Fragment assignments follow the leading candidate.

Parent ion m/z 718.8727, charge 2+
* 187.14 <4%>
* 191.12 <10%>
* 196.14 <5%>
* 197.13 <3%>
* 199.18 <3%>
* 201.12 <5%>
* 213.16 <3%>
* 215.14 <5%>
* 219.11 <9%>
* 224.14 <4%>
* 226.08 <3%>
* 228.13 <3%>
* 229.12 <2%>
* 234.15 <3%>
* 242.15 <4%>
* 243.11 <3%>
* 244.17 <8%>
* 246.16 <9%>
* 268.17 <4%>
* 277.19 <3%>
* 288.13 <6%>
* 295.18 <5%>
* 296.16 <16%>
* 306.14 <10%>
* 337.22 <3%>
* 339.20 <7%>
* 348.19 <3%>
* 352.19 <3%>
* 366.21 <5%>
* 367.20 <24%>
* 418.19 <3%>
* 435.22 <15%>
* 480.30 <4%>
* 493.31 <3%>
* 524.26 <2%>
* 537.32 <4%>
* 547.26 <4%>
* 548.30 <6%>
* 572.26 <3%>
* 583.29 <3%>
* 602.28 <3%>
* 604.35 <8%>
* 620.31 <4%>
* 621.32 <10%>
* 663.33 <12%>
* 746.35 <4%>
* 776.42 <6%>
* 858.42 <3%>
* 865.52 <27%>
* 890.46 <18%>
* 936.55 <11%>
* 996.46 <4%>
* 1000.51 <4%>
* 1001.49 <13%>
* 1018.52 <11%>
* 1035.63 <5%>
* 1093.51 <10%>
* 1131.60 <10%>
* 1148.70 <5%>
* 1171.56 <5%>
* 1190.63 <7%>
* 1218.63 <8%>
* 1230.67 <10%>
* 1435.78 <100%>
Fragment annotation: {"191.12": "a2", "219.11": "b2", "234.15": "y2", "288.13": "b3-H2O", "306.14": "b3", "348.19": "y3", "418.19": "y4-NH3", "435.22": "y4", "548.30": "y5", "663.33": "y6", "776.42": "y7", "890.46": "y8", "1000.51": "y9-H2O", "1001.49": "y9-NH3", "1018.52": "y9", "1131.60": "y10", "1218.63": "y11"}
Hits:
* FASLQNLDISNSK 0.99
Mods: none
Molecular formula: C62H101N17O22
Precursor mass error: +0.1 ppm
Share of listed intensity explained: 29%
Cleavages seen: 10 of 12
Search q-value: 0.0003
Protein match: Nucleoporin NUP159 (NUP159, P40477)
Position in protein: 36-48
Organism: Saccharomyces cerevisiae
Neutral mass: 1435.731 Da
Order not fixed by the main ion series: F1-A2, S12-K13

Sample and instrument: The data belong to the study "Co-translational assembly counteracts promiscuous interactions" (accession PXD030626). organism=Saccharomyces cerevisiae. Sample details: material: affinity pull-down eluate. The enzyme used for digestion was trypsin. MS instrument: Orbitrap Fusion Lumos. These are deconvoluted peaks, so an ion of higher charge, the precursor included, can appear at its 1+ m/z.